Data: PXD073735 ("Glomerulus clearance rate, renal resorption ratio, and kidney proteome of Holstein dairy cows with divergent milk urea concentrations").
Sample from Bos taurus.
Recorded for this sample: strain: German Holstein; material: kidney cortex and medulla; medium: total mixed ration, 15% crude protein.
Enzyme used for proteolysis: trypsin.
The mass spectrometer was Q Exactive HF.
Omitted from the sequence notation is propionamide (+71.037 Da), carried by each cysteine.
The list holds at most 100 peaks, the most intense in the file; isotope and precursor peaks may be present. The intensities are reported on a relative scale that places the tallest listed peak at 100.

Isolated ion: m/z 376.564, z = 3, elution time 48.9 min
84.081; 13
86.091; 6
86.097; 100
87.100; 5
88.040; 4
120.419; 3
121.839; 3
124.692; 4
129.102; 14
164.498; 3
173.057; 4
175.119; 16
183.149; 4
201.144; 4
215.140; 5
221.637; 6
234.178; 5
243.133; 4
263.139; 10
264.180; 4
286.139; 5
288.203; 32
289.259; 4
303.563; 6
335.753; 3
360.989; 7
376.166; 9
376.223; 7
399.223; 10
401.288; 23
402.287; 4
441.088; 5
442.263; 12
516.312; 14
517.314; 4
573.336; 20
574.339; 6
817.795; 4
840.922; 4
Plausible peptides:
1) AKLEIGDIIR | 99%
Modified residues: none | Theoretical neutral mass: 1126.6710 Da | Cleavages seen: 6 of 9 | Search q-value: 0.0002 | Protein: CST complex subunit STN1 (STN1, Q08DB2) | Protein positions: 126-135 | Stretches of unproven order: A1-E4
Peak assignments:
84.081,K-NH3 immonium
86.097,L/I immonium
87.100,L/I immonium isotope
88.040,D immonium
173.057,GD internal
175.119,y1
201.144,y3++
215.140,LE-CO internal
221.637,b4++
243.133,LE internal
286.139,IGD internal
288.203,y2
399.223,y7-H2O++
401.288,y3
402.287,y3 isotope
442.263,b4
516.312,y4
517.314,y4 isotope
573.336,y5
574.339,y5 isotope